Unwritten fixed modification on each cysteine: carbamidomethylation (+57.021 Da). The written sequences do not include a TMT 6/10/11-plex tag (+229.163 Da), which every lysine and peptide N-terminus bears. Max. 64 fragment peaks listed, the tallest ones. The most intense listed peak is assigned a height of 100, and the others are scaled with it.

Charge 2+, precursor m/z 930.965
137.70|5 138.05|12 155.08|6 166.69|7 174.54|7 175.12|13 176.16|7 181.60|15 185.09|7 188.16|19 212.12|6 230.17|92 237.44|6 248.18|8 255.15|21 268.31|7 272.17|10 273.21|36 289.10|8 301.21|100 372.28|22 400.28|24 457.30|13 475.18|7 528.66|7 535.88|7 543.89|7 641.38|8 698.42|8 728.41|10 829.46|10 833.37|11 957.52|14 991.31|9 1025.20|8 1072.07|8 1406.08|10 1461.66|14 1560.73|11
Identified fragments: {"y1 +R": 175.12, "y2 +P": 272.17, "y6": 833.37, "y13": 1461.66, "y14 +V": 1560.73, "b1 +A": 301.21, "b2 +V": 400.28, "b3 +G": 457.30, "b5 +PS": 641.38, "b6 +S": 728.41, "b7 +T": 829.46, "b8 +Q": 957.52, "y2-NH3": 255.15, "a1": 273.21, "a2": 372.28, "int. GP": 155.08, "int. PS": 185.09, "int. CQ": 289.10, "int. CQW": 475.18, "intact tag": 230.17}
Interpretation: AVGPSSTQACQWSPR 99%
PTMs: only the fixed ones
Molecular formula: C76[13C]4H126N23[15N]O25S
Theoretical neutral mass: 1859.9151 Da
Bonds covered: 10 of 14
Protein: Cytoplasmic FMR1-interacting protein (Cyfip2, A0A0G2JT63)
Protein's organism: Rattus norvegicus
Observed mass: 1859.915 Da
Stretches of unproven order: P4-S5, C10-S13

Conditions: This sample is of Rattus norvegicus origin. The digesting enzyme was trypsin. Peptides were fragmented with HCD and the spectra were recorded on Orbitrap Fusion.